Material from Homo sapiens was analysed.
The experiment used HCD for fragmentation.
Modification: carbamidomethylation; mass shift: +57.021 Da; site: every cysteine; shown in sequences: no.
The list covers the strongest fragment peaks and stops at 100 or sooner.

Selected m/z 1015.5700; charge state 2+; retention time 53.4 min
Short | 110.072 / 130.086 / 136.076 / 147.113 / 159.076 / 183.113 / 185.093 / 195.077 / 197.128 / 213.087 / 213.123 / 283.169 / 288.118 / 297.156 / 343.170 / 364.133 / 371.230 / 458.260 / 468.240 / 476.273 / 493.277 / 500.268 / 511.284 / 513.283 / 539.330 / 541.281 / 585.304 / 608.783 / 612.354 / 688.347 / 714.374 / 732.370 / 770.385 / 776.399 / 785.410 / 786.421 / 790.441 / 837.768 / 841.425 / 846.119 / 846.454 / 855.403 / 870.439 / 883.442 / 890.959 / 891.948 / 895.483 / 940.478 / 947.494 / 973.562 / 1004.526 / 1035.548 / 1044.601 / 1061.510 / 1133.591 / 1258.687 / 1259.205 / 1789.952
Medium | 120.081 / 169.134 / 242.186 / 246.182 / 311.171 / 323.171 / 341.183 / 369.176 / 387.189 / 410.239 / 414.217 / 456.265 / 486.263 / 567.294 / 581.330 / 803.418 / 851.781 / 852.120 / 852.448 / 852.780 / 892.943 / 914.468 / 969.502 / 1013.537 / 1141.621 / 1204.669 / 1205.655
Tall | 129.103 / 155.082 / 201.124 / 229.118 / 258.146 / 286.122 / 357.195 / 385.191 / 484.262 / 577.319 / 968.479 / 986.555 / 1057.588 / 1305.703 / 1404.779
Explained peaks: int PGMV = 385.191, y9 = 986.555, int PGM = 286.122, y1-H2O = 129.103, y10 = 1057.588, y12 = 1305.703, y13 = 1404.779, y5 = 577.319, int PGMVV = 484.262, y11 = 1204.669, int PVN = 311.171, y2 = 246.182, b2 = 242.186, int KPGM = 414.217, imm F = 120.081, int PVNV = 410.239, int PGMVVT = 585.304, y4-H2O = 458.260, y16^2+ = 846.454, y1-NH3 = 130.086, y7 = 790.441, y1 = 147.113, b9 = 973.562, b10 = 1044.601, y4 = 476.273, b12-NH3^2+ = 612.354, int PVNVT = 511.284
Rank 1: LKPGMVVTFAPVNVTTEVK - high
Modified residues: none
Elemental formula: C93H156N22O26S
Monoisotopic mass: 2029.1282 Da
Explained intensity: 46%
Residues whose order the peaks leave open: L1-K2, G4-V6, P11-V12, N13-V14, T16-E17